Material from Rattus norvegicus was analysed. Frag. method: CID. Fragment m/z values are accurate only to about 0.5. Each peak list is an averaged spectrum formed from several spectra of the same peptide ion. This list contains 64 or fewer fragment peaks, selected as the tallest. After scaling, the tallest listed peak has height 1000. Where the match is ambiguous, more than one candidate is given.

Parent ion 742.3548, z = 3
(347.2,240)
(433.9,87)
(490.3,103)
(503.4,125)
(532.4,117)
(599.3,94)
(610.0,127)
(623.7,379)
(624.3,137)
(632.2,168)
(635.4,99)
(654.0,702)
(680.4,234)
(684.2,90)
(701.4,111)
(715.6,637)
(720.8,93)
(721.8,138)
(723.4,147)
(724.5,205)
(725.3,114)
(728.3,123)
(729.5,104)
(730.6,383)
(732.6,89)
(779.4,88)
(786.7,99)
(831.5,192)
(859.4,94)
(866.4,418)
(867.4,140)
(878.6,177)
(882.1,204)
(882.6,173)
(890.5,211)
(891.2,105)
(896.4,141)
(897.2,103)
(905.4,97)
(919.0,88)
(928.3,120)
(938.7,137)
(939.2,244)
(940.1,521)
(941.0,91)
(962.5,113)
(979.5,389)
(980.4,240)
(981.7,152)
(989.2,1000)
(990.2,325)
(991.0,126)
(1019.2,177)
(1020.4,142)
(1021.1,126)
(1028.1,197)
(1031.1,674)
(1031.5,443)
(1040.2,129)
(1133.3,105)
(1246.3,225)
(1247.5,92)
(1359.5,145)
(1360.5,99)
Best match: AVAEVEEMC[+57.0215]NILSM[+15.9949]EGVTVK
P(correct): 0.99
Formula: C92H157N23O34S3; Bond coverage: 15 of 19; Order taken from the database: A1-V2, A3-E4, C9-N10, T18-V19
Interpreted peaks:
mz,ion
347.2,y3
433.9,y8 2+
490.3,y9 2+
503.4,y5
599.3,b6
623.7,b11 2+
632.2,y6
680.4,b12 2+
684.2,y12 2+
728.3,b7
779.4,y7
859.4,b8
866.4,y8
867.4,y8 iso1
878.6,y15 2+
890.5,b16 2+
928.3,y16 2+
940.1,b17 2+
962.5,y9-NH3
979.5,y9
980.4,y9 iso1
1028.1,y18 2+
1031.1,b19-H2O 2+
1040.2,b19 2+
1133.3,b10
1246.3,b11
1247.5,b11 iso1
1359.5,b12
1360.5,b12 iso1